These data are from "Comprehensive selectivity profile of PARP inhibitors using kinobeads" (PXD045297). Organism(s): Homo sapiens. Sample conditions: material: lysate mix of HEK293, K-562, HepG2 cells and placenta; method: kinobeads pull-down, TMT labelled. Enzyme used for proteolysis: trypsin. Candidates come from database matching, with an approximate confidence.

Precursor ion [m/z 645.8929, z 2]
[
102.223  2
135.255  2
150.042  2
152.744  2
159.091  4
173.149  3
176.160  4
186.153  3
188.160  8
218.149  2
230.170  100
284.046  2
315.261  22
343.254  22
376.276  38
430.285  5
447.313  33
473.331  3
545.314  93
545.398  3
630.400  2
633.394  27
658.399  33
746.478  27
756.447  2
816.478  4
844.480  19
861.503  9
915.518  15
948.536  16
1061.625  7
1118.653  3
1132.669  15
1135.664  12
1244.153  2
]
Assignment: (+229.16)-LSDIWAK(+229.16) - 99%
Modifications: a TMT 6/10/11-plex tag on the N-terminus and a TMT 6/10/11-plex tag on K7 | Elemental formula: C55[13C]8H101N11[15N]2O15 | Theoretical neutral mass: 1289.7749 Da | Error: -2.8 ppm | Intensity explained: 86% | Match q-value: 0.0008 | Protein match: 7-dehydrocholesterol reductase (DHCR7, Q9UBM7) | Location: 82-88 | Organism: Homo sapiens | Precursor neutral mass: 1289.771 Da
Peak assignments: 159.091 = immonium W; 230.170 = tag ion; 315.261 = a1; 343.254 = b1; 376.276 = y1; 430.285 = b2; 447.313 = y2; 545.314 = b3; 630.400 = a4; 633.394 = y3; 658.399 = b4; 746.478 = y4; 816.478 = a5; 844.480 = b5; 861.503 = y5; 915.518 = b6; 948.536 = y6